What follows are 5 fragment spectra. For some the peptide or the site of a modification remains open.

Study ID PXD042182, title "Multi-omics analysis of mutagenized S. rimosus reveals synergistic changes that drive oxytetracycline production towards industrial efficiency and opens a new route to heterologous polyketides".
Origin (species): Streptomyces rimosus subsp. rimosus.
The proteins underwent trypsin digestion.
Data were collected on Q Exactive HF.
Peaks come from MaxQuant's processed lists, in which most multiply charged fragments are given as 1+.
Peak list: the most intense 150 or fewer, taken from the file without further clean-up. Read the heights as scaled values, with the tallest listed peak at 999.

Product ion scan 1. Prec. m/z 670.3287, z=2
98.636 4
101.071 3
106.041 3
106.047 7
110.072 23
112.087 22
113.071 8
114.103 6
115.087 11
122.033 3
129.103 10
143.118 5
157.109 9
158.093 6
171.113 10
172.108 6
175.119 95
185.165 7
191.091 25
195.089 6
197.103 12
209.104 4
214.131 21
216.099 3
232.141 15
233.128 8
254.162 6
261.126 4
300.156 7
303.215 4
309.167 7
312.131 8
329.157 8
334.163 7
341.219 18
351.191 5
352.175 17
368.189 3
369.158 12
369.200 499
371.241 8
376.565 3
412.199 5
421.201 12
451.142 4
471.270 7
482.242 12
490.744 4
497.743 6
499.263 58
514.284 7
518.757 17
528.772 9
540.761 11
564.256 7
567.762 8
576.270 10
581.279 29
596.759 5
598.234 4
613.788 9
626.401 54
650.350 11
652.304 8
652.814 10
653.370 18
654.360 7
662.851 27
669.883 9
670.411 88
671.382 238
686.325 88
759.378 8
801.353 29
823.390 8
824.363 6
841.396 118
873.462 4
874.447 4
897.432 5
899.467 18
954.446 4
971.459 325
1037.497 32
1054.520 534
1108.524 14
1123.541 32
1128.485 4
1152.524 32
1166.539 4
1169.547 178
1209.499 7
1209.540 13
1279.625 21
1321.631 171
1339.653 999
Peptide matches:
- IGN(+0.98)GRPYPDHGR | 0.99
Mods: deamidation on N3
Formula: C57H86N20O18
Matched intensity: 74%
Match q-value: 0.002
Observed mass: 1338.643 Da
Fragment annotation:
y1	175.12
y2	232.14
y3	369.20
y5	581.28
y7	841.40
y7^2+	421.20
y9	1054.52
y10	1169.55
y11^2+	613.79
b2	171.11
b5	499.26
b7	759.38
b9	971.46
b10	1108.52
y1-H2O	157.11
y1-NH3	158.09
y2-H2O	214.13
y3-H2O	351.19
y3-NH3	352.18
y5-NH3	564.26
y7-H2O	823.39
y7-NH3	824.36
y7-H2O^2+	412.20
y8-NH3^2+	490.74
y9-NH3	1037.50
y9-H2O^2+	518.76
y10-NH3	1152.52
y10-H2O^2+	576.27
y11-NH3	1209.54
a2	143.12
a5	471.27
precursor	1339.65
internal-HG	195.09
internal-PY-CO	233.13
internal-RP	254.16
internal-PY	261.13
internal-N(+0.98)GR	329.16
H immonium	110.07
R-NH3 immonium	112.09

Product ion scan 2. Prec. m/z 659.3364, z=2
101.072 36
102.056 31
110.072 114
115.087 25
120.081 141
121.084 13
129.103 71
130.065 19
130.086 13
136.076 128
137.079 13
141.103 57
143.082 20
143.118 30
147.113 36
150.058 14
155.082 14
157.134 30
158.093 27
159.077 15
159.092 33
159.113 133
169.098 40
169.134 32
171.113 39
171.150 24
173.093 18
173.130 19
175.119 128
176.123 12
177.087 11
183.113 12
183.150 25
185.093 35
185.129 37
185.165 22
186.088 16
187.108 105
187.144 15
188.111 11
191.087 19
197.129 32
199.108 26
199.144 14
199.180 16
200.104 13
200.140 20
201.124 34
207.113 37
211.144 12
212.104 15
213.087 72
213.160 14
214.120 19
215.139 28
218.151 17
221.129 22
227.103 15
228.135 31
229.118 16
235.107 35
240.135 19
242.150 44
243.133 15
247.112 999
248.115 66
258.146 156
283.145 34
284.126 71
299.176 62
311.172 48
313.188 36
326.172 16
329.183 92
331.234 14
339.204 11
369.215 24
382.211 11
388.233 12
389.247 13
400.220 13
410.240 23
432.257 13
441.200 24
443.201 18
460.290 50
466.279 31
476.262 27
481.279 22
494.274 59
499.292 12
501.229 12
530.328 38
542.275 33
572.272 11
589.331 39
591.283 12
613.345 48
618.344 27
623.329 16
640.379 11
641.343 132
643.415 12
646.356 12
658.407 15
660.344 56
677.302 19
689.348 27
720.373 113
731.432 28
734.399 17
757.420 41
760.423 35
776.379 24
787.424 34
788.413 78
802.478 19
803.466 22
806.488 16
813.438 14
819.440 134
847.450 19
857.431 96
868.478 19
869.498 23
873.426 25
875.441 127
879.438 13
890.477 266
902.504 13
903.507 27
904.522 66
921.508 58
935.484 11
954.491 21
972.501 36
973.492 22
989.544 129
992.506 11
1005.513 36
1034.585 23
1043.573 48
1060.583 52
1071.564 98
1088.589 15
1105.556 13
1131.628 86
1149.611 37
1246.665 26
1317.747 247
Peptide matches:
- VVGTHFFSPVPM | 0.98
Mods: none
Formula: C63H92N14O15S
Matched intensity: 35%
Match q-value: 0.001
Observed mass: 1316.658 Da
Fragment annotation:
y1	150.06
y2	247.11
b2	199.14
b5	494.27
b6	641.34
b7	788.41
b8	875.44
b9	972.50
b10	1071.56
b4-H2O	339.20
b5-H2O	476.26
b6-H2O	623.33
b8-H2O	857.43
b9-H2O	954.49
a2	171.15
a5	466.28
a6	613.35
a8	847.45
a10	1043.57
internal-VGT-H2O	240.14
internal-VGT	258.15
H immonium	110.07
F immonium	120.08
F immonium isotope	121.08
y2 isotope	248.12

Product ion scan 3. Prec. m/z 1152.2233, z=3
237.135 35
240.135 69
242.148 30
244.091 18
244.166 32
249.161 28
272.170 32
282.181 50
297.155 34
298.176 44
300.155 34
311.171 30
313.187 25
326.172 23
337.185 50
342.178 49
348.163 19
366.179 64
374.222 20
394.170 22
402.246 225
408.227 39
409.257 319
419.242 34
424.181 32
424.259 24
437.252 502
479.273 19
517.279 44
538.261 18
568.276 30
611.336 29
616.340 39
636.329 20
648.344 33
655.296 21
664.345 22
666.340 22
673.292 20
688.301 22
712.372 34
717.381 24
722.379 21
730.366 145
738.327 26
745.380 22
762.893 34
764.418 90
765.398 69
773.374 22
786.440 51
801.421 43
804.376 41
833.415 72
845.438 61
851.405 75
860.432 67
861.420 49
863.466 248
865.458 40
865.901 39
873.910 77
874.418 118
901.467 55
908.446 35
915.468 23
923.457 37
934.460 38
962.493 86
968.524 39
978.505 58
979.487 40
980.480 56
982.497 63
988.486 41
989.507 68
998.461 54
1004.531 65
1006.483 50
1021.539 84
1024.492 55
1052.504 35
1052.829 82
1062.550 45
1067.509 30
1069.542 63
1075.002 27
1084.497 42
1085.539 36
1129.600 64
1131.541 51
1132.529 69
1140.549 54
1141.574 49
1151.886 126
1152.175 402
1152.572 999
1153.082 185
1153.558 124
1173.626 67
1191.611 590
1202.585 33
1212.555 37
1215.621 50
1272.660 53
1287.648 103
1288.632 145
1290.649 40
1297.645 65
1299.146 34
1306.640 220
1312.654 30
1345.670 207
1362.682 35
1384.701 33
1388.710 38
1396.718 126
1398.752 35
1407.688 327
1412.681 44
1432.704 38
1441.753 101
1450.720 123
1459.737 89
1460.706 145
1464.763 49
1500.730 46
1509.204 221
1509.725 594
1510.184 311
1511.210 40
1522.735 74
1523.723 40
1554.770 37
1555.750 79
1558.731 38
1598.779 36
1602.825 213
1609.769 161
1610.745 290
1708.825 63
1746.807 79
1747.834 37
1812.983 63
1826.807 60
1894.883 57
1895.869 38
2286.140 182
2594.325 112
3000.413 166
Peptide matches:
- VTVHPGGPDQWITATFHSDTN(+0.98)GGVDVTFNGAVR at M+1 | 0.90
Mods: deamidation on N21
Formula: C152H225N43O50
Matched intensity: 36%
Observed mass: 3453.648 Da (M+1 peak)
Fragment annotation:
y4	402.25
y7	764.42
y8	863.47
y9	978.51
y12	1191.61
y13	1306.64
y14	1407.69
y15	1522.74
y16	1609.77
y17	1746.81
y17^2+	873.91
y22^2+	1140.55
y29^2+	1509.20
b4	437.25
b7	648.34
b9	860.43
b10	988.49
b12	1287.65
b13	1388.71
b14	1459.74
b14^2+	730.37
y13-H2O	1288.63
y20-H2O^2+	1024.49
y21-H2O^2+	1075.00
y22-H2O^2+	1131.54
y29-NH3	3000.41
b3-H2O	282.18
b4-H2O	419.24
b16-H2O^2+	845.44
a4	409.26
precursor^3+	1151.89
internal-VH	237.14
internal-DQ	244.09
internal-NGAV	342.18
internal-PGGPD	424.18
y17^2+ isotope	874.42

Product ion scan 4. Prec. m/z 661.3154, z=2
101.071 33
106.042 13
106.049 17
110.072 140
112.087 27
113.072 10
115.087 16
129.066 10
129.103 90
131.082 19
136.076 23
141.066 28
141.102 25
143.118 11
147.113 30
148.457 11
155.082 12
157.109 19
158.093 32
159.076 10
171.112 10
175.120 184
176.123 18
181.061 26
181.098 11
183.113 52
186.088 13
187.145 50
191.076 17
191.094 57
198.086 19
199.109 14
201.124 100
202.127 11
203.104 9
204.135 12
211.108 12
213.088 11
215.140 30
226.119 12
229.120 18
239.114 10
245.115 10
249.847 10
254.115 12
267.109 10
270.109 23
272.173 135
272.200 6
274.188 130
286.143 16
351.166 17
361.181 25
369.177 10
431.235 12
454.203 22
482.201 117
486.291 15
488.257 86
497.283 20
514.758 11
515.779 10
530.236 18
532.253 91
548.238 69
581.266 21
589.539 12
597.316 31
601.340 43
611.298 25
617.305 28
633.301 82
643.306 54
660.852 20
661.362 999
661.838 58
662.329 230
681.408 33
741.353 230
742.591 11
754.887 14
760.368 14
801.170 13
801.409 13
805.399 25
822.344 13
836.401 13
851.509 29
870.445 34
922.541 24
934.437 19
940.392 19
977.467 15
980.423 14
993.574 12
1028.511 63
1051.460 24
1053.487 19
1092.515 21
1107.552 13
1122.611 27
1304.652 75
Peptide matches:
- EVGTEGM(+15.99)LGGQAR at M+1 | 0.99
Mods: oxidation on M7
Formula: C52H89N17O21S
Matched intensity: 17%
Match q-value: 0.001
Observed mass: 1320.616 Da (M+1 peak)
Fragment annotation:
y1	175.12
y4	431.24
y5	488.26
y6	601.34
y8	805.40
y9	934.44
y11	1092.52
b2	229.12
b3	286.14
y1-H2O	157.11
y1-NH3	158.09
y9-CH4SO	870.45
y11-CH4SO	1028.51
b2-H2O	211.11
b4-H2O	369.18
a2	201.12
Q immonium	101.07
R-NH3 immonium	112.09
y1 isotope	176.12
a2 isotope	202.13

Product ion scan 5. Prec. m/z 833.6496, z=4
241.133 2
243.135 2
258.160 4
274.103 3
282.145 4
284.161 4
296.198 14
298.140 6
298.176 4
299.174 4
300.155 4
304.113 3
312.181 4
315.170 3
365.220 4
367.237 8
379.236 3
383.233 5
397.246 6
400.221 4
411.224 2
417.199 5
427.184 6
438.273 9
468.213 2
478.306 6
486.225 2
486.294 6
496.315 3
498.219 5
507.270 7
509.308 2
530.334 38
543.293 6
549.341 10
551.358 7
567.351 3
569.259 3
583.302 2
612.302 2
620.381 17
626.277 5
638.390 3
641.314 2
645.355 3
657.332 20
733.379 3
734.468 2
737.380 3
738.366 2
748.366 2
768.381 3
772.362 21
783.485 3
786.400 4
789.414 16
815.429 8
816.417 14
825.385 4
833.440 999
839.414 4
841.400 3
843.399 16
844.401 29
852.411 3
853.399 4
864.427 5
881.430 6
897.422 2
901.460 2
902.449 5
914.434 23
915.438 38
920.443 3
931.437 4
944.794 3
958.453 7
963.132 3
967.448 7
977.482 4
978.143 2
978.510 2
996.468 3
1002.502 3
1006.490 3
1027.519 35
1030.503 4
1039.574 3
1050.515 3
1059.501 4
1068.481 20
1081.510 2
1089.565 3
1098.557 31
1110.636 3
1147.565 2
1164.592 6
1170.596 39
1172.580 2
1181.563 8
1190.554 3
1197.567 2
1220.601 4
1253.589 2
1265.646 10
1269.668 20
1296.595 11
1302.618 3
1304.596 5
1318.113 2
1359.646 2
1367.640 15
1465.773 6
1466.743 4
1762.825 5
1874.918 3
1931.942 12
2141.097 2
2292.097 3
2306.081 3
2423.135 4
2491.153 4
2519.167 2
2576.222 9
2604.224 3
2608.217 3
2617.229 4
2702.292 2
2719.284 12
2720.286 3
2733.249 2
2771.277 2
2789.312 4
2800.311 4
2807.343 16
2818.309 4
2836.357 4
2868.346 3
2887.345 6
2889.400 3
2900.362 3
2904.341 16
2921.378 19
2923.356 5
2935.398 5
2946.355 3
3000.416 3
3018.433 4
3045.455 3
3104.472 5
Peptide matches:
- N(+0.98)LAFHLSGHILHSIYWHNMTGDGGGEPLEK | 0.50
- NLAFHLSGHILHSIYWHNMTGDGGGEPLEK at M+1 | 0.25
- NLAFHLSGHILHSIYWHN(+0.98)MTGDGGGEPLEK | 0.15
Observed mass: 3330.569 Da
Fragment annotation (top candidate):
y4	486.29
y8	786.40
y10	958.45
y11	1059.50
y12	1190.55
y13	1304.60
y22	2491.15
y24^2+	1318.11
b3	300.16
y8-H2O	768.38
y24-H2O	2617.23
y26-NH3	2868.35
b3-H2O	282.15